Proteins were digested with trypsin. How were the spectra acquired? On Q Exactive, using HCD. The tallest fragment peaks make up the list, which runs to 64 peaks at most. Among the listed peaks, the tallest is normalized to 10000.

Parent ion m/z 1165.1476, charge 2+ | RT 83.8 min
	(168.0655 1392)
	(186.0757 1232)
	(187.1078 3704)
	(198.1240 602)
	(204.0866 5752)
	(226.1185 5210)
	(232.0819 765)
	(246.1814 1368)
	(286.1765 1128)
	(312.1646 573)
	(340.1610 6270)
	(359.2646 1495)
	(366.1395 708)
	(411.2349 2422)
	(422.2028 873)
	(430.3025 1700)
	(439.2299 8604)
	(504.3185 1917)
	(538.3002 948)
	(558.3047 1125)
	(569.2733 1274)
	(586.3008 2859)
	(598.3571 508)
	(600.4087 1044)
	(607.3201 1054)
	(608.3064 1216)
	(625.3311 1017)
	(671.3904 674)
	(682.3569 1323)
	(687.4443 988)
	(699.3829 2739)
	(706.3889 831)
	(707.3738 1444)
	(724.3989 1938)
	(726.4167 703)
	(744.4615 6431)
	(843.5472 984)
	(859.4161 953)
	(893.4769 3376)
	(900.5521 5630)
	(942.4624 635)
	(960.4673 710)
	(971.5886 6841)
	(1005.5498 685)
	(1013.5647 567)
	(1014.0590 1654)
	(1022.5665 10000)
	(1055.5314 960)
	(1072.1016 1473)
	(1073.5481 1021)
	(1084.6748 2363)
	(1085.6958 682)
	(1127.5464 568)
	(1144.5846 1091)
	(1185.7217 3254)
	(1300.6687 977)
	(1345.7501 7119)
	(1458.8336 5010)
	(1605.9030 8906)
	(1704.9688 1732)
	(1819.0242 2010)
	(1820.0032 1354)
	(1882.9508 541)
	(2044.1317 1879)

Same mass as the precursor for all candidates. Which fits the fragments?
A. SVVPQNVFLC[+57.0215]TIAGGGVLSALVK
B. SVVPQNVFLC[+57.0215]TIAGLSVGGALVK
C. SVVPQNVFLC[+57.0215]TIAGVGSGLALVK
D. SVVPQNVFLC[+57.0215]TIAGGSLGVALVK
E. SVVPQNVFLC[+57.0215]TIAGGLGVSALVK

Selected: C, SVVPQNVFLC[+57.0215]TIAGVGSGLALVK. b and y ions with a match: 20 for A, 20 for B, 23 for C, 20 for D and 20 for E.

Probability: 0.99
Interpreted peaks:
187.1078 → b2
198.1240 → internal-PQ-28
226.1185 → internal-PQ
246.1814 → y2
286.1765 → b3
340.1610 → internal-PQN
359.2646 → y3
430.3025 → y4
439.2299 → internal-VPQN
586.3008 → internal-PQNVF
600.4087 → y6
607.3201 → b6-18
608.3064 → b6-17
625.3311 → b6
687.4443 → y7
699.3829 → internal-PQNVFL
706.3889 → b7-18
707.3738 → b7-17
724.3989 → b7
744.4615 → y8
900.5521 → y10
971.5886 → y11
1013.5647 → y20-18^2
1014.0590 → y20-17^2
1022.5665 → y20^2
1072.1016 → y21^2
1084.6748 → y12
1127.5464 → b10-17
1144.5846 → b10
1185.7217 → y13
1345.7501 → y14
1458.8336 → y15
1605.9030 → y16
1704.9688 → y17
1819.0242 → y18
2044.1317 → y20